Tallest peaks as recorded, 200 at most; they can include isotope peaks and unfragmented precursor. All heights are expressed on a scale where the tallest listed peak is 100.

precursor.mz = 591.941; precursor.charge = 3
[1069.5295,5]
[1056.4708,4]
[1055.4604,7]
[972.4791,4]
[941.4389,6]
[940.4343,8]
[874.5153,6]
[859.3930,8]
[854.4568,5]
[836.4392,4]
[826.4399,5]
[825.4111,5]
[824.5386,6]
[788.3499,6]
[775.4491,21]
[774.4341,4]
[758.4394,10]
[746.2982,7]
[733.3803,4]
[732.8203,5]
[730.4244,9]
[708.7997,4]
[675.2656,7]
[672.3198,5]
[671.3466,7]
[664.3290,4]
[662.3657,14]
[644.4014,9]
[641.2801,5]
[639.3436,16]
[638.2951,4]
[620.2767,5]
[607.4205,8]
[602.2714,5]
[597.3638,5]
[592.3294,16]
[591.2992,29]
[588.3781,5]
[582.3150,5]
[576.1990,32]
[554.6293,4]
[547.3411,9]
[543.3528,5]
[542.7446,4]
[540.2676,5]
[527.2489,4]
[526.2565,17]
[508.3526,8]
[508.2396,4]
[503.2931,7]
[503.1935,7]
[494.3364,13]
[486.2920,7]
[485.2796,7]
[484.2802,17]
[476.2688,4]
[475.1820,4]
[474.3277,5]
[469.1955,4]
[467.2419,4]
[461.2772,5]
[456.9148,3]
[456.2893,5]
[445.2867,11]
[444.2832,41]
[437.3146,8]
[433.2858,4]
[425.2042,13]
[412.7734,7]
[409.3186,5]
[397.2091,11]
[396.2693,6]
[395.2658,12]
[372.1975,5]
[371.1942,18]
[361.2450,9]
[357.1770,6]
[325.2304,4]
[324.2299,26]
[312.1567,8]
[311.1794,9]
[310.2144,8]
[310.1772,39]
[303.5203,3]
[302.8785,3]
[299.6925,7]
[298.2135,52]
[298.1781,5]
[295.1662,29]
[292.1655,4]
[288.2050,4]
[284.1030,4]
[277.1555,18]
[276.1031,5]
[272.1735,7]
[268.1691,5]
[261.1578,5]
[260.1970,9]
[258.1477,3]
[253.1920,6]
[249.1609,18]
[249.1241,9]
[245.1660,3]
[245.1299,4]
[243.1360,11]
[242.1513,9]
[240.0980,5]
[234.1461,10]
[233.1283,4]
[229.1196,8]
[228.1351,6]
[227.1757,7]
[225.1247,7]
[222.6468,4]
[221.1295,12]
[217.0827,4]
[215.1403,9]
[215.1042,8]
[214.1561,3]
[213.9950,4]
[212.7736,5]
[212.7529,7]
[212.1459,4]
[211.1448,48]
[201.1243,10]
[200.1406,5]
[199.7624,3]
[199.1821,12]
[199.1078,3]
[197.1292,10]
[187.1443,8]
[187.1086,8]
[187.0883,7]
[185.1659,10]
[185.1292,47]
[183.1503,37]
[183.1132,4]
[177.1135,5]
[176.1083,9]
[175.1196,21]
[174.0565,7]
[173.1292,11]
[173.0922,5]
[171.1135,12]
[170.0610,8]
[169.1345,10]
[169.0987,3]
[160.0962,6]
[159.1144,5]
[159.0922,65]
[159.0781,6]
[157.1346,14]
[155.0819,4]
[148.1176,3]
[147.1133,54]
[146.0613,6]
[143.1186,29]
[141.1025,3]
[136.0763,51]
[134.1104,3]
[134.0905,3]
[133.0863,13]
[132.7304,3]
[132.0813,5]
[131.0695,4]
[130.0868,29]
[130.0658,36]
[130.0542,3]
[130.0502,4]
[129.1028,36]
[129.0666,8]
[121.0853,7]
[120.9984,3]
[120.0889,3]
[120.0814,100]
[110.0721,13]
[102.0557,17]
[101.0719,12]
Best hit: SAM(ox)QSVVDDWIESYK (very high, 99%)
Chemical formula: C77H116N18O28S
Calculated monoisotopic mass: 1772.7927 Da
Explained intensity: 23%
Bond coverage: 10 of 14
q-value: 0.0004
Neutral mass: 1772.801 Da
Annotation: 101.0719 = immonium Q, 102.0557 = immonium E, 129.1028 = y1-H2O, 130.0868 = y1-NH3, 136.0763 = immonium Y, 147.1133 = y1, 148.1176 = y1 isotope, 159.0781 = b2, 159.0922 = immonium W, 160.0962 = immonium W isotope, 199.1078 = y3++, 292.1655 = y2-H2O, 310.1772 = y2, 311.1794 = y2 isotope, 397.2091 = y3, 503.1935 = b5-H2O, 508.2396 = y4-H2O, 526.2565 = y4, 602.2714 = b6-H2O, 620.2767 = b6, 639.3436 = y5, 825.4111 = y6, 940.4343 = y7, 941.4389 = y7 isotope, 1055.4604 = y8, 1056.4708 = y8 isotope

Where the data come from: In terms of species, the sample is from Homo sapiens. Recorded for this sample: strain: U-2 OS; material: cells. Enzymatic digestion was performed using trypsin. Measured on Q Exactive HF (HCD).